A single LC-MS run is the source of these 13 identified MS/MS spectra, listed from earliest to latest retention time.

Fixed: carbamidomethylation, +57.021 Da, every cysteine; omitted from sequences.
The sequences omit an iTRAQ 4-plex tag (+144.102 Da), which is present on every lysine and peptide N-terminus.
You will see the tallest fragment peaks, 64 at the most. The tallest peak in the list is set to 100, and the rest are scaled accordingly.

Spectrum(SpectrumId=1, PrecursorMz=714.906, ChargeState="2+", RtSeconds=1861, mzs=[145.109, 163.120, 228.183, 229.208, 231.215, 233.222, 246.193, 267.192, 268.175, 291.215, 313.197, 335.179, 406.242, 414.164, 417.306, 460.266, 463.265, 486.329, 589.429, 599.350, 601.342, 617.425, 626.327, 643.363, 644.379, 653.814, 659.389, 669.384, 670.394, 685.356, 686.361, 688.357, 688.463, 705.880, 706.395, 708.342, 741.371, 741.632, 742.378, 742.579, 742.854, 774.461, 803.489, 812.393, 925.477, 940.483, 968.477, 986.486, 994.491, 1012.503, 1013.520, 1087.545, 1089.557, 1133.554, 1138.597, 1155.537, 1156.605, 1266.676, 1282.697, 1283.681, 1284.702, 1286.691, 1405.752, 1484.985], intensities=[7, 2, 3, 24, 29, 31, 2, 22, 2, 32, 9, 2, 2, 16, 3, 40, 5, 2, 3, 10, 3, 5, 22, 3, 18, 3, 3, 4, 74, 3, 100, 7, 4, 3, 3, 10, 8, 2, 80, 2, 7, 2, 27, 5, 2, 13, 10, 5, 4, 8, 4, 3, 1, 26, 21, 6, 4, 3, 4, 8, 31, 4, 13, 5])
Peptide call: KSLADYGDK (99%)
Matched intensity: 19% | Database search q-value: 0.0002 | Precursor neutral mass: 1427.797 Da | Residues whose order the peaks leave open: none
Annotation: 145.109: tag ion, 291.215: y1, 406.242: y2, 417.306: b1, 463.265: y3, 486.329: b2-H2O, 589.429: a3, 617.425: b3, 626.327: y4, 688.463: b4, 706.395: p-NH3^2, 803.489: b5, 812.393: y6, 925.477: y7, 994.491: y8-H2O, 1012.503: y8, 1138.597: b8

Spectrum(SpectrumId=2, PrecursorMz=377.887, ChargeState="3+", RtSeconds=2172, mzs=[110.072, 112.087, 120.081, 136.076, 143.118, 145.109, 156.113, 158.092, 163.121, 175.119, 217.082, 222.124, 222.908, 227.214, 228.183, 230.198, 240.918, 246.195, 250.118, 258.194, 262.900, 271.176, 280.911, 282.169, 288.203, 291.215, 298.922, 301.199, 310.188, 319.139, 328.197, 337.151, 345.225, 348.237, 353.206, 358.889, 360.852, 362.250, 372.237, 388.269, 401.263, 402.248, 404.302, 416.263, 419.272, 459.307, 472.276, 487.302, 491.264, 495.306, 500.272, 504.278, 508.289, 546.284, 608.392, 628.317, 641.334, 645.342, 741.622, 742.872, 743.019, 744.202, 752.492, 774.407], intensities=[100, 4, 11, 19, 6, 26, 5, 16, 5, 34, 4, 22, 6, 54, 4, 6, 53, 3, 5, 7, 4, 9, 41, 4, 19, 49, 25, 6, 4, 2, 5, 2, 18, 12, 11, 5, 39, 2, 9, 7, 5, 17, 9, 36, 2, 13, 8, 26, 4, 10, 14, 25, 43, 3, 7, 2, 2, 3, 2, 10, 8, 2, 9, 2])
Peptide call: LTGAHYGLR (90%)
Matched intensity: 43% | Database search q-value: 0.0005 | Precursor neutral mass: 1130.639 Da | Residues whose order the peaks leave open: T2-G3
Annotation: 110.072: imm H, 112.087: imm R-NH3, 136.076: imm Y, 145.109: tag ion, 158.092: y1-NH3, 175.119: y1, 230.198: a1, 258.194: b1, 271.176: y2-NH3, 288.203: y2, 328.197: y3-NH3, 345.225: y3, 388.269: a3, 416.263: b3, 459.307: a4, 487.302: b4, 491.264: y4-NH3, 508.289: y4, 628.317: y5-NH3, 645.342: y5

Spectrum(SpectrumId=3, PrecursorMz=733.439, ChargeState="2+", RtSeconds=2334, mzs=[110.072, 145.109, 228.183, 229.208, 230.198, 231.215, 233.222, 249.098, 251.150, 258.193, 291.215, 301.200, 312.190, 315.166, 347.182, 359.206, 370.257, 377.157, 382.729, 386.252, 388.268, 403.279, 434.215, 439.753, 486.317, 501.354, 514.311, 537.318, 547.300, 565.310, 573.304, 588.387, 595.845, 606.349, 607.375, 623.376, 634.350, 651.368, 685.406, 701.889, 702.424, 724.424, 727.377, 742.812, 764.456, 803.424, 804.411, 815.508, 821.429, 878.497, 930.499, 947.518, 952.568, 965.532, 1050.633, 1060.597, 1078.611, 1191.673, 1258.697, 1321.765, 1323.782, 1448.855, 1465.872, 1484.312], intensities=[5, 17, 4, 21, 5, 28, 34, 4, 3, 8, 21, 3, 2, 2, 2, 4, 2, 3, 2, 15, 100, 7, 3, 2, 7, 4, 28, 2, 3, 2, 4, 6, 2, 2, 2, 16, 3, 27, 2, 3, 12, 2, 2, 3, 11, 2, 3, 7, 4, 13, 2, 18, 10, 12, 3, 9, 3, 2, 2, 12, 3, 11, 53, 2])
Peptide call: LQQHLNSLPK (99%)
Matched intensity: 70% | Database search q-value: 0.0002 | Precursor neutral mass: 1464.863 Da | Residues whose order the peaks leave open: none
Annotation: 110.072: imm H, 145.109: tag ion, 230.198: a1, 251.150: int HL, 258.193: b1, 291.215: y1, 315.166: int LNS, 370.257: y2-H2O, 382.729: b5^2, 386.252: b2, 388.268: y2, 439.753: b6^2, 486.317: a3, 501.354: y3, 514.311: b3, 588.387: y4, 595.845: y9-H2O^2, 623.376: a4, 634.350: b4-NH3, 651.368: b4, 685.406: y5-NH3, 702.424: y5, 764.456: b5, 815.508: y6, 878.497: b6, 947.518: b7-H2O, 952.568: y7, 965.532: b7, 1060.597: b8-H2O, 1078.611: b8, 1191.673: y9-NH3, 1465.872: p

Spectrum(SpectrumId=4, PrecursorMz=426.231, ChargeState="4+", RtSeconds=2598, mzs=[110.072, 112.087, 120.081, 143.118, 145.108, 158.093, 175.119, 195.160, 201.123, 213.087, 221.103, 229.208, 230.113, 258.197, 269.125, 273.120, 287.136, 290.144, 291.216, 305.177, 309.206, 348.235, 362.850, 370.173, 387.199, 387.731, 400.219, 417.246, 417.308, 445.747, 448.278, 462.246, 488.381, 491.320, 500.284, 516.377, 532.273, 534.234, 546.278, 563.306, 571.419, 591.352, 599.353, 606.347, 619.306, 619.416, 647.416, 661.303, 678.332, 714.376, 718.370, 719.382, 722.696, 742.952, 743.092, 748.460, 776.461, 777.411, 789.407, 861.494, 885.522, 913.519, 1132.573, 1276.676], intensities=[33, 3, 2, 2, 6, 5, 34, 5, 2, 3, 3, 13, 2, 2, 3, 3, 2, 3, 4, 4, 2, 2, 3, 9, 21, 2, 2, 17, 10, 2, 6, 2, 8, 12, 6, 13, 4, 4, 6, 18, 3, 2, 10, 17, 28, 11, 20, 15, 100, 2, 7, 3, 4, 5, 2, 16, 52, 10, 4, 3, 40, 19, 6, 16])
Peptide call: KVMEHAVSDLER (90%)
Matched intensity: 50% | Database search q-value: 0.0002 | Precursor neutral mass: 1700.895 Da | Residues whose order the peaks leave open: L10-E11
Annotation: 110.072: imm H, 112.087: imm R-NH3, 145.108: tag ion, 158.093: y1-NH3, 175.119: y1, 287.136: y2-NH3, 305.177: b5^3, 400.219: y3-NH3, 417.246: y3, 417.308: b1, 488.381: a2, 516.377: b2, 532.273: y4, 619.306: y5, 619.416: a3, 647.416: b3, 718.370: y6, 748.460: a4, 776.461: b4, 789.407: y7, 885.522: a5, 913.519: b5
Probable co-eluting peptide: FRDDVLPDR [z=3] - 290.144: y2, 387.199: y3, 448.278: b2, 500.284: y4, 563.306: b3, 599.353: y5, 678.332: b4, 714.376: y6

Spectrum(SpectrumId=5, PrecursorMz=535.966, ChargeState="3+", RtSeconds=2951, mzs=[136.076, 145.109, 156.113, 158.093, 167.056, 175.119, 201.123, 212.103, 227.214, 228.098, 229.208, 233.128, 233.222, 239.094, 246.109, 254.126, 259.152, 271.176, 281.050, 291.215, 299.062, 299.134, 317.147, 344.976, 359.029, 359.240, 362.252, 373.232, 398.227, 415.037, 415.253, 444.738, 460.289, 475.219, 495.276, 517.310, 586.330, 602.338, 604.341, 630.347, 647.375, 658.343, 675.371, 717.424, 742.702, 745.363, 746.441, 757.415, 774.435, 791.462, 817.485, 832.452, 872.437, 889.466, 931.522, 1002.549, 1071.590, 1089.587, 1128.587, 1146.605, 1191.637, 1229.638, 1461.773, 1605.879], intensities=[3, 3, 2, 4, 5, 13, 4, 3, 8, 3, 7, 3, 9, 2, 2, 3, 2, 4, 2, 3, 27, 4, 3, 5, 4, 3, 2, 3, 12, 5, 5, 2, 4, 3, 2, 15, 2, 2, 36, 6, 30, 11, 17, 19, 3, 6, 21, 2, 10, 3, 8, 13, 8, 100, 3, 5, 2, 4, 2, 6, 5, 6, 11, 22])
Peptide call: NRPYVDISGTALR (99%)
Matched intensity: 74% | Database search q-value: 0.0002 | Precursor neutral mass: 1604.876 Da | Residues whose order the peaks leave open: P3-Y4, A11-L12
Annotation: 136.076: imm Y, 145.109: tag ion, 158.093: y1-NH3, 175.119: y1, 201.123: int IS, 228.098: int SGT-H2O, 246.109: int SGT, 259.152: b1, 271.176: y2-NH3, 317.147: int SGTA, 359.240: y3, 398.227: b2-NH3, 415.253: b2, 460.289: y4, 475.219: int PYVD, 495.276: b3-NH3, 517.310: y5, 586.330: y6-H2O, 604.341: y6, 647.375: a4, 658.343: b4-NH3, 675.371: b4, 717.424: y7, 746.441: a5, 757.415: b5-NH3, 774.435: b5, 832.452: y8, 872.437: b6-NH3, 889.466: b6, 931.522: y9, 1002.549: b7, 1089.587: b8, 1128.587: b9-H2O, 1146.605: b9, 1191.637: y11, 1229.638: b10-H2O, 1605.879: p

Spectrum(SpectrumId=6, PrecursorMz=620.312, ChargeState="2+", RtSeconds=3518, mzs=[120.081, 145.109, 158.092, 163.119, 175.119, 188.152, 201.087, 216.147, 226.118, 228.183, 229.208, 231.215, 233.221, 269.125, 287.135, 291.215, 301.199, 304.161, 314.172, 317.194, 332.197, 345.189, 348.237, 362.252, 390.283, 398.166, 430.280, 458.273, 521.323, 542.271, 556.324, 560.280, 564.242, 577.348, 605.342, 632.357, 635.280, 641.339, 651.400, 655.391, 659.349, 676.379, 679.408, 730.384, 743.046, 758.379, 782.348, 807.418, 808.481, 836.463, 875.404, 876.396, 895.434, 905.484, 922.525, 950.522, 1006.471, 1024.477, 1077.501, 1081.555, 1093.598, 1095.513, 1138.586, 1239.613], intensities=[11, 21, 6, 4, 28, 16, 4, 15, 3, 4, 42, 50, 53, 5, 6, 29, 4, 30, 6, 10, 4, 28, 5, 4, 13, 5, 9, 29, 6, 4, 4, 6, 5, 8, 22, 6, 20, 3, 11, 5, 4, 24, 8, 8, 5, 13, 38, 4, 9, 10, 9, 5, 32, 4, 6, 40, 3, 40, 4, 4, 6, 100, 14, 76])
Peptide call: AELFAMEER (99%)
Matched intensity: 48% | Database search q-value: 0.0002 | Precursor neutral mass: 1238.609 Da | Residues whose order the peaks leave open: none
Annotation: 120.081: imm F, 145.109: tag ion, 158.092: y1-NH3, 175.119: y1, 188.152: a1, 216.147: b1, 287.135: y2-NH3, 304.161: y2, 317.194: a2, 332.197: int LFA, 345.189: b2, 430.280: a3, 458.273: b3, 564.242: y4, 577.348: a4, 605.342: b4, 635.280: y5, 676.379: b5, 782.348: y6, 807.418: b6, 895.434: y7, 1006.471: y8-H2O, 1024.477: y8, 1239.613: p

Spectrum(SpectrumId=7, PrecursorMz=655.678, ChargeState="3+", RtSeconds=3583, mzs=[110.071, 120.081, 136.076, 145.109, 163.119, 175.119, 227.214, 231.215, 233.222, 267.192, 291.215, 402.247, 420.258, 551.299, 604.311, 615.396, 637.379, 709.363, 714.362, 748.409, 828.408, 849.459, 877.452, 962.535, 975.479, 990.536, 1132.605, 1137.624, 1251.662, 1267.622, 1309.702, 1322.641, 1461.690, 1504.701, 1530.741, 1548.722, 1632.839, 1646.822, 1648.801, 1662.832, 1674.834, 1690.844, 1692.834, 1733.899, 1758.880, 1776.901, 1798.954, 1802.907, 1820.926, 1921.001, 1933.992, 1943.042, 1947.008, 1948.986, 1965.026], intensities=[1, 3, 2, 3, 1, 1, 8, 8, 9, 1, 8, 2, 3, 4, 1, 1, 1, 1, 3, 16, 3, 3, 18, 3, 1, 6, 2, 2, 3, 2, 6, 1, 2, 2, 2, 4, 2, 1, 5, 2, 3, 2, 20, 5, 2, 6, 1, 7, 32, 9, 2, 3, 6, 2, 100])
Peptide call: EKSDEIFNYMEK (90%)
Matched intensity: 24% | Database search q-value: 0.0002 | Precursor neutral mass: 1964.012 Da | Residues whose order the peaks leave open: E1-D4
Annotation: 120.081: imm F, 136.076: imm Y, 145.109: tag ion, 291.215: y1, 402.247: y2-H2O, 420.258: y2, 551.299: y3, 604.311: int KSDE, 714.362: y4, 748.409: b4, 828.408: y5, 849.459: a5, 877.452: b5, 962.535: a6, 975.479: y6, 990.536: b6, 1674.834: y11-NH3

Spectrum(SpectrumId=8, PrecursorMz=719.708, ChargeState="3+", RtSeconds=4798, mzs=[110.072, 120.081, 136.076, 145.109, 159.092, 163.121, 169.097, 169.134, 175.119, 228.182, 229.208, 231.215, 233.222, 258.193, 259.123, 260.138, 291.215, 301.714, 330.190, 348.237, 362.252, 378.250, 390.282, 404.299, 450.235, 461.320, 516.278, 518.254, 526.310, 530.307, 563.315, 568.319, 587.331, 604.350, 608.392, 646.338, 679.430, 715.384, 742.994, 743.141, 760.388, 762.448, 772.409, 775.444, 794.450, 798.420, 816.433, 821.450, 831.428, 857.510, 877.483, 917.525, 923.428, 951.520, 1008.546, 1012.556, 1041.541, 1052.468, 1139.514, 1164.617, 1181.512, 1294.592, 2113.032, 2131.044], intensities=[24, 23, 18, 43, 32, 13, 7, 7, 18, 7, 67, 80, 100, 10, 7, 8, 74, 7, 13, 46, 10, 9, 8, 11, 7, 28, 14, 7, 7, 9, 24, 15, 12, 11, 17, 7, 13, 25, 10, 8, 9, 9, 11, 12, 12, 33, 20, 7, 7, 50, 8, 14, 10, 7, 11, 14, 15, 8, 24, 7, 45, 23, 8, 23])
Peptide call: NAVTGQTITWM(+15.99)DAFIGK (90%)
Matched intensity: 34% | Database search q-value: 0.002 | Precursor neutral mass: 2156.102 Da | Residues whose order the peaks leave open: N1-A2, V3-T4, I8-M11
Annotation: 120.081: imm F, 145.109: tag ion, 159.092: imm W, 291.215: y1, 330.190: b2, 348.237: y2, 461.320: y3, 530.307: b4, 587.331: b5, 608.392: y4, 679.430: y5, 715.384: b6, 794.450: y6, 798.420: b7-H2O, 816.433: b7, 1012.556: b9-H2O, 1164.617: y9-CH4SO

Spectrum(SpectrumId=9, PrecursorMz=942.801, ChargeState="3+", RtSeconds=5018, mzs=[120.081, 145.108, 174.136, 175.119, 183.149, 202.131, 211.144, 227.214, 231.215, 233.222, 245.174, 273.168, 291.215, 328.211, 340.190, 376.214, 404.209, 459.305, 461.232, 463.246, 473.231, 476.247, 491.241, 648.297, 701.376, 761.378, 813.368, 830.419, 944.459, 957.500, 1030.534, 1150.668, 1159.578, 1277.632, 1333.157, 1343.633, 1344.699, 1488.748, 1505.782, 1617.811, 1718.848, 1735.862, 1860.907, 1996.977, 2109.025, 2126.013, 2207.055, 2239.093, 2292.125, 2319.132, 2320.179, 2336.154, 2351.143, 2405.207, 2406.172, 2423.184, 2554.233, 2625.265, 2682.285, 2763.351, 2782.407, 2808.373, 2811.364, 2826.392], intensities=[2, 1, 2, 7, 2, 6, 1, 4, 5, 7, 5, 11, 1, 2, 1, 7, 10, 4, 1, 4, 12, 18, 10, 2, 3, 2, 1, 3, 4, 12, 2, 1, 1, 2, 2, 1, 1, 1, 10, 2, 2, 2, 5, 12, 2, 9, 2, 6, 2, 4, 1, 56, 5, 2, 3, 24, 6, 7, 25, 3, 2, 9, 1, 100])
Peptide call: GAMSPLENFTEGSTFRPVIGDTAER (99%)
Matched intensity: 81% | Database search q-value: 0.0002 | Precursor neutral mass: 2825.381 Da | Residues whose order the peaks leave open: T10-E11, G12-R16, P17-V18, G20-D21, T22-E24
Annotation: 120.081: imm F, 145.108: tag ion, 174.136: a1, 175.119: y1, 183.149: int PL-CO, 202.131: b1, 211.144: int PL, 245.174: a2, 273.168: b2, 340.190: int PLE, 376.214: a3, 404.209: b3, 463.246: a4, 473.231: b4-H2O, 476.247: y4, 491.241: b4, 648.297: y6, 701.376: b6, 761.378: y7, 830.419: b7, 944.459: b8, 957.500: y9, 1159.578: y21-H2O^2, 1344.699: y12-NH3, 1488.748: y14-NH3, 1505.782: y14, 1718.848: y16-NH3, 1735.862: y16, 1996.977: y18, 2126.013: y19, 2239.093: y20, 2319.132: y21-NH3, 2336.154: y21, 2351.143: b21, 2406.172: y22-NH3, 2423.184: y22, 2554.233: y23, 2625.265: y24, 2826.392: p

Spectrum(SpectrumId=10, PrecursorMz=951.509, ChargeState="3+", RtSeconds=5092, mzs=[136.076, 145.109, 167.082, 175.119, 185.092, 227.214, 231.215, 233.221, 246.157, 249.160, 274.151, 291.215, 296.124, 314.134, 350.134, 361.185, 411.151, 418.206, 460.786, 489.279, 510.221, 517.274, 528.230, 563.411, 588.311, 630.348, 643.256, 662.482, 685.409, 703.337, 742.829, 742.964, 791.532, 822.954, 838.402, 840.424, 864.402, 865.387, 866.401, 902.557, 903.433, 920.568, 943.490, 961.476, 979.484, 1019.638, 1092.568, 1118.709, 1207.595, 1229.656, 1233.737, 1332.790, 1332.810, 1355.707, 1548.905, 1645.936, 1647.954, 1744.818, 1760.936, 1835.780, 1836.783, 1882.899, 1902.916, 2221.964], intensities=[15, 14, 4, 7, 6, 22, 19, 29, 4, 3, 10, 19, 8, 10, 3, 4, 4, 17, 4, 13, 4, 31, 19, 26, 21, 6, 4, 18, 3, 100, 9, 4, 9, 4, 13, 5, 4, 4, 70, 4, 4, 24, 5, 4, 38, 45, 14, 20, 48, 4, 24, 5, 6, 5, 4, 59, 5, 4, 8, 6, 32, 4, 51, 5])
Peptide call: ESGVADYILDPSEVDVVEEVKK (99%)
Matched intensity: 72% | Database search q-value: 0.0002 | Precursor neutral mass: 2851.505 Da | Residues whose order the peaks leave open: P11-E13
Annotation: 136.076: imm Y, 145.109: tag ion, 167.082: int PS-H2O, 185.092: int PS, 246.157: a1, 274.151: b1, 291.215: y1, 296.124: int PSE-H2O, 314.134: int PSE, 350.134: int ADY, 361.185: b2, 418.206: b3, 460.786: y5^2, 489.279: a4, 517.274: b4, 528.230: int PSEVD, 563.411: y2, 588.311: b5, 662.482: y3, 703.337: b6, 838.402: a7, 866.401: b7, 902.557: y5-H2O, 920.568: y5, 961.476: b8-H2O, 979.484: b8, 1019.638: y6, 1092.568: b9, 1118.709: y7, 1207.595: b10, 1233.737: y8, 1332.790: y9, 1645.936: y12, 1760.936: y13

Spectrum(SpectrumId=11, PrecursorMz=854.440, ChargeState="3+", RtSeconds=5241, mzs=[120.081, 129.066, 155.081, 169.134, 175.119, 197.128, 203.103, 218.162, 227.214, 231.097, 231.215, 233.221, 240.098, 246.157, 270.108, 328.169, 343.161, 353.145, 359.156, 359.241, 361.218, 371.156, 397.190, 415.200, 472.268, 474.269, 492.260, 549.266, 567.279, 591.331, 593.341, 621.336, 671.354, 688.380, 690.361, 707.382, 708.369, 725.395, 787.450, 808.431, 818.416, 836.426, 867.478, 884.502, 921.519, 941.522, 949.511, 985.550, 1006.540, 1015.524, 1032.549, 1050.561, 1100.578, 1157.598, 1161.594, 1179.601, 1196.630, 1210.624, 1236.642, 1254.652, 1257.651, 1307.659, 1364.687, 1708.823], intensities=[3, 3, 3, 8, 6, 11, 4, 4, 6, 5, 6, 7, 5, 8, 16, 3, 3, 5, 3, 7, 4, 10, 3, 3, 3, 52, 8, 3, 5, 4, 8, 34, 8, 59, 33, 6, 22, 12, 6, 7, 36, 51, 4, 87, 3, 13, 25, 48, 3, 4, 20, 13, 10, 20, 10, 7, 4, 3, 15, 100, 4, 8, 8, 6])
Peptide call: TIDFSQLTEQPGDTPVPVMSVR (99%)
Matched intensity: 89% | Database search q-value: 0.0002 | Precursor neutral mass: 2560.298 Da | Residues whose order the peaks leave open: S20-V21
Annotation: 120.081: imm F, 155.081: int PG, 169.134: int PV-CO, 175.119: y1, 197.128: int PV, 203.103: int TE-CO, 218.162: a1, 231.097: int TE, 246.157: b1, 270.108: int PGD, 328.169: int PVM, 359.156: int TEQ, 359.241: b2, 361.218: y3, 371.156: int PGDT, 415.200: int PVMS, 474.269: b3, 492.260: y4, 567.279: int PGDTPV, 591.331: y5, 593.341: a4, 621.336: b4, 671.354: y6-NH3, 688.380: y6, 690.361: b5-H2O, 708.369: b5, 787.450: y7, 808.431: a6, 818.416: b6-H2O, 836.426: b6, 867.478: y8-NH3, 884.502: y8, 921.519: a7, 949.511: b7, 985.550: y9, 1032.549: b8-H2O, 1050.561: b8, 1100.578: y10, 1157.598: y11, 1161.594: b9-H2O, 1179.601: b9, 1236.642: y12-H2O, 1254.652: y12, 1307.659: b10, 1364.687: y13-H2O

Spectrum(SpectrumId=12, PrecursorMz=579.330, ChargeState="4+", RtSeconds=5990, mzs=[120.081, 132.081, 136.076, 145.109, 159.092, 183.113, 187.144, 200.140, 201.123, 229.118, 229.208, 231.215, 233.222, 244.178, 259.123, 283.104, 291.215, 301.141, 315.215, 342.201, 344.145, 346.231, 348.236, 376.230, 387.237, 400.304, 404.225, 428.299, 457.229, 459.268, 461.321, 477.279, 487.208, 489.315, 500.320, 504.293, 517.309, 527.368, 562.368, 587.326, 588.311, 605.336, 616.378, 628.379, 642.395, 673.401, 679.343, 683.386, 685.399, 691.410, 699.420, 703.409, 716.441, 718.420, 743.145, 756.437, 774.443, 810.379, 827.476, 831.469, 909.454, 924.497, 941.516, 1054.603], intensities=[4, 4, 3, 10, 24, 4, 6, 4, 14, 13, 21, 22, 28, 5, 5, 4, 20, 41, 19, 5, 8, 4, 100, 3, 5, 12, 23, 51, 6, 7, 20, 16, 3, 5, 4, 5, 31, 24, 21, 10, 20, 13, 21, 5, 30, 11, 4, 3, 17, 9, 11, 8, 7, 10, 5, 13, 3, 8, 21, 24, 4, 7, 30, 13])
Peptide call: VAIVDGQNLLDLDIETLGK (99%)
Matched intensity: 50% | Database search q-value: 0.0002 | Precursor neutral mass: 2313.291 Da | Residues whose order the peaks leave open: L10-I14
Annotation: 145.109: tag ion, 201.123: int LD-CO, 229.118: int LD, 244.178: b1, 291.215: y1, 315.215: b2, 342.201: int LLD, 344.145: int DLD, 348.236: y2, 400.304: a3, 428.299: b3, 457.229: int LDLD, 461.321: y3, 527.368: b4, 562.368: y4, 642.395: b5, 673.401: y5-H2O, 691.410: y5, 699.420: b6, 827.476: b7, 924.497: b8-NH3, 941.516: b8, 1054.603: b9
Probable co-eluting peptide: TSALVSAGWLQEGK [z=3] - 404.225: b3, 477.279: y3, 517.309: b4, 605.336: y4, 616.378: b5, 703.409: b6, 718.420: y5, 774.443: b7, 831.469: b8

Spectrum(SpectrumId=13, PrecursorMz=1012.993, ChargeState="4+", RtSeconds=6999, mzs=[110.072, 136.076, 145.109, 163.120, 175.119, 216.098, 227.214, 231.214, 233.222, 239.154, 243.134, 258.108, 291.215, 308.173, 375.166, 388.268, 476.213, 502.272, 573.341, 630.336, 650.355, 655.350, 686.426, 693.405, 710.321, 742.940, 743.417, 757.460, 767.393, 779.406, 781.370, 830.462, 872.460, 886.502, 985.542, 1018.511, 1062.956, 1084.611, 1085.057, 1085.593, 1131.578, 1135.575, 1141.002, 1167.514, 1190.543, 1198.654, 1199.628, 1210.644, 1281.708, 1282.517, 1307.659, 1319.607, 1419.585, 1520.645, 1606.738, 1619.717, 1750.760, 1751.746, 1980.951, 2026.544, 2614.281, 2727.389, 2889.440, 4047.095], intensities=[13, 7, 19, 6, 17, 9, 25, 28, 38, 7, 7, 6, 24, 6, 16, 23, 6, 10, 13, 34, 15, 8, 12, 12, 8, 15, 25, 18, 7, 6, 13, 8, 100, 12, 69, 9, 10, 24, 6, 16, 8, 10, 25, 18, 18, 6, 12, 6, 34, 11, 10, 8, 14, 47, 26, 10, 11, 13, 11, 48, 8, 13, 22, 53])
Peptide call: QQTQLELVNTLEQVGVTCIMVTHDQEEAMTMATR (99%)
Matched intensity: 44% | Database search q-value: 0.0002 | Precursor neutral mass: 4047.943 Da | Residues whose order the peaks leave open: Q1-T3, T10-Q13, G15-V16, T17-I19, H23-D24, Q25-E27, A28-T33
Annotation: 110.072: imm H, 145.109: tag ion, 175.119: y1, 216.098: int NT, 243.134: int LE, 258.108: int EQ, 502.272: b3, 630.336: b4, 743.417: b5, 781.370: y7, 872.460: b6, 985.542: b7, 1062.956: y18^2, 1084.611: b8, 1141.002: y20^2, 1167.514: y10, 1190.543: y21^2, 1198.654: b9, 1419.585: y12, 1520.645: y13, 1619.717: y14, 1750.760: y15

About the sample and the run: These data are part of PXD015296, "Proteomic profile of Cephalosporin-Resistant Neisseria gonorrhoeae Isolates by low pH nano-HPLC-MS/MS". The sample material stems from Neisseria gonorrhoeae. The study compares the whole-cell proteomes of three extended-spectrum cephalosporin-resistant Neisseria gonorrhoeae clinical isolates with the susceptible reference strain ATCC 49226 to explore resistance mechanisms. All four strains were labelled with iTRAQ 4plex, mixed, and fractionated by high-pH reversed-phase chromatography before low-pH nano-LC-MS/MS. Proteins were digested with trypsin. MS instrument: Q Exactive.